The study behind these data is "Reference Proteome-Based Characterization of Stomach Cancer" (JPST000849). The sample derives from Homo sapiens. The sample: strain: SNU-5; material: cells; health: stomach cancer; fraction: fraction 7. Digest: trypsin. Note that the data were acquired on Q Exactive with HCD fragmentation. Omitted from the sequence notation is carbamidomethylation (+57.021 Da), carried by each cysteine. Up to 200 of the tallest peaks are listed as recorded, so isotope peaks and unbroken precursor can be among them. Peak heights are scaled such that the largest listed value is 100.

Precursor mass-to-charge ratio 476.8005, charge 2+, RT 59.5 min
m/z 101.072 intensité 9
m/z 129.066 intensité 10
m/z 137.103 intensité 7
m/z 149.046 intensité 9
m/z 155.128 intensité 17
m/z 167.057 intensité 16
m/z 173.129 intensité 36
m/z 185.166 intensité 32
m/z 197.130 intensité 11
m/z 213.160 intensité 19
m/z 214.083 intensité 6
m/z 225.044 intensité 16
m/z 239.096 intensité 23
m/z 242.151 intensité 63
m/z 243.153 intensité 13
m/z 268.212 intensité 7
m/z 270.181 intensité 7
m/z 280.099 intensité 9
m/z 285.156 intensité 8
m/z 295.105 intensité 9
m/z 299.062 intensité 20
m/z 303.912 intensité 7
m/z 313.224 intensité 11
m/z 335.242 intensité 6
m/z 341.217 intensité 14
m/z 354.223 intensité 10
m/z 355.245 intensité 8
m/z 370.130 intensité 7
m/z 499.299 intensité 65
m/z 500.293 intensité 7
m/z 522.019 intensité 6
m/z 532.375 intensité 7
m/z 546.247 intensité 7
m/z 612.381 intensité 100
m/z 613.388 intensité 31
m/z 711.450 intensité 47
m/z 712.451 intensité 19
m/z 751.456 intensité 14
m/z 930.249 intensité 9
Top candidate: GALVLGSSLK(+8) (confidence 0.99)
Modified residues: a heavy SILAC label on K10
Chemical formula: C36[13C]6H77N9[15N]2O13
Error: +2.1 ppm
Intensity explained: 65%
Cleavages seen: 7 of 9
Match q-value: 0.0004
Protein match: Glycogenin-1 (GYG1, P46976)
Order not fixed by the main ion series: G1-A2, G6-S7
Assignments: y1 155.128, y2 268.212, y3 355.245, y5 499.299, y6 612.381, y7 711.450, b2 129.066, b3 242.151, b4 341.217, a2 101.072, a4 313.224, internal-LV-CO 185.166, internal-LV 213.160, internal-VLG 270.181, b3 iso1 243.153, y6 iso1 613.388, y7 iso1 712.451